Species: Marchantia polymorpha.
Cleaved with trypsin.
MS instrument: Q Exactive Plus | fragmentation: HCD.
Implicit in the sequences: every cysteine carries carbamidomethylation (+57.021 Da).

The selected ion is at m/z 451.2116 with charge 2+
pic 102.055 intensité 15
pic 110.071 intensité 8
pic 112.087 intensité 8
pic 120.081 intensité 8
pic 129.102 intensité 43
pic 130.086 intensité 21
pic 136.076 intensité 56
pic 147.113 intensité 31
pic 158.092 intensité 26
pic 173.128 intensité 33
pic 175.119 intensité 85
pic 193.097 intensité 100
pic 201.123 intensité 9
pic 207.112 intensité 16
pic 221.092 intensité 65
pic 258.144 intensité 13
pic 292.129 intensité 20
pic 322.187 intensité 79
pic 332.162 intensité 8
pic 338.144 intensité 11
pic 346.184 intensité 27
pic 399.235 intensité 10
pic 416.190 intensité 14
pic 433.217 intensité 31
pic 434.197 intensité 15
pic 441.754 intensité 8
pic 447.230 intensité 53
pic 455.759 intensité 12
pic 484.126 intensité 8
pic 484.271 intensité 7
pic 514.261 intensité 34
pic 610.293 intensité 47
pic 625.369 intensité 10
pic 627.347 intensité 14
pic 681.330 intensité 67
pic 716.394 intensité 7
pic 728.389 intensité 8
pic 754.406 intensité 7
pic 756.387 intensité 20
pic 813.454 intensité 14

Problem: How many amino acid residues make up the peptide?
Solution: 9 residues in total.

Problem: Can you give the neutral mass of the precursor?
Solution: Applying (m/z − 1.00728) × 2 yields 900.409 Da.

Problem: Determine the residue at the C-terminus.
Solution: The residue is arginine (R).

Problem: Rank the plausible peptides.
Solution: GYAYTGGGR
P(correct): 99%

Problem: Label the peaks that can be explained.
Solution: 112.087 (R-NH3 immonium) | 136.076 (Y immonium) | 158.092 (y1-NH3) | 175.119 (y1) | 193.097 (a2) | 221.092 (b2) | 292.129 (b3) | 332.162 (y7-H2O²⁺) | 346.184 (y4) | 447.230 (y5) | 610.293 (y6) | 681.330 (y7)

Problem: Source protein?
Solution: Nitrate reductase (MARPO_0023s0052, A0A2R6XC86), residues 472 to 480.

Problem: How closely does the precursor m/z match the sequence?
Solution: The theoretical m/z is 451.2118, which gives an error of -0.4 ppm.